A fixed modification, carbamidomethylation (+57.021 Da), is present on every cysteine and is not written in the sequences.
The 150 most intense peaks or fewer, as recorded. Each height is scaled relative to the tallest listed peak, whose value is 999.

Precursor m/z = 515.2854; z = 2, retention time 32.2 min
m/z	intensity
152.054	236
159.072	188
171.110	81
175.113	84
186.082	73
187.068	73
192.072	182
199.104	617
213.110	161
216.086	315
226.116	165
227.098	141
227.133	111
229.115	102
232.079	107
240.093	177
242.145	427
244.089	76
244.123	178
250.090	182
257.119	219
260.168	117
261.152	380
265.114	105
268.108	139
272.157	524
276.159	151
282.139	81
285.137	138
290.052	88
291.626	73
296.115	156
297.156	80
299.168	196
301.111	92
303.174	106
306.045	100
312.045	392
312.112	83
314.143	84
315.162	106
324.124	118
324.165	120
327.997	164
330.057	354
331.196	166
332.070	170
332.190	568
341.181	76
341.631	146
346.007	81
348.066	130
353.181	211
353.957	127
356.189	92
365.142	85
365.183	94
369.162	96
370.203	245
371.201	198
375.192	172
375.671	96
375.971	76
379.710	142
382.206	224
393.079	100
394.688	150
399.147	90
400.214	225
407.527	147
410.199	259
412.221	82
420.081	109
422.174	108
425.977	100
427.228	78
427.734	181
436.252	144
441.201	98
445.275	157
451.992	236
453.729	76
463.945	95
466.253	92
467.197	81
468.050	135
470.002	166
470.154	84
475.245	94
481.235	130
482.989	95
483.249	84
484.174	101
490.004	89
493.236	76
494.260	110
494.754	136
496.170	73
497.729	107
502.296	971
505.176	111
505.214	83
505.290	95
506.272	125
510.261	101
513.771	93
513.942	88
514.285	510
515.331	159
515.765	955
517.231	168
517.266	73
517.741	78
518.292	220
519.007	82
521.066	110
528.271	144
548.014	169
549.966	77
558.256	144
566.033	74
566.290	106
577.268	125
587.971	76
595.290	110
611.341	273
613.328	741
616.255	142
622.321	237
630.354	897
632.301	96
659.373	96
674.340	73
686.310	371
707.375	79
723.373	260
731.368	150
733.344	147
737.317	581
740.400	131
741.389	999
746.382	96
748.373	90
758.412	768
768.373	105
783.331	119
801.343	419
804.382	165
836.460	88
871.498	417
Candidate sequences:
1. SALQQGLANK | secure, 99%
Modified residues: none
Formula: C43H76N14O15
Mass error: -5.1 ppm
Explained intensity: 31%
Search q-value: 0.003
Protein match: Internal virion protein (gp35, A9J7C2)
Species: Pseudomonas phage
Termini: one end was not made by the enzyme
Residues whose order the peaks leave open: S1-A2, N9-K10
What each peak is:
741.389  y7-NH3
502.296  y5
630.354  y6
758.412  y7
613.328  y6-NH3
332.190  y3
272.157  b3
871.498  y8
261.152  y2
400.214  b4
382.206  b4-H2O
371.201  y7-NH3²⁺
299.168  QGL internal
427.734  y8-NH3²⁺
445.275  y4
528.271  b5
436.252  y8²⁺
379.710  y7²⁺
506.272  precursor-H2O²⁺
315.162  y3-NH3
510.261  b5-H2O
356.189  GLAN internal
314.143  QQG internal
427.228  LQQG internal

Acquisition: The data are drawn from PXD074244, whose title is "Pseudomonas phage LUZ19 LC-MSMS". The specimen is from Pseudomonas phage LUZ19. Proteomic characterisation of purified virions of the lytic Pseudomonas aeruginosa phage LUZ19, done alongside cryo-electron microscopy of the virion structure and cryo-electron tomography of its attachment to host cells. A single sample was analysed to identify the virion proteins. Enzymatic digestion was performed using trypsin. MS/MS acquired on impact II.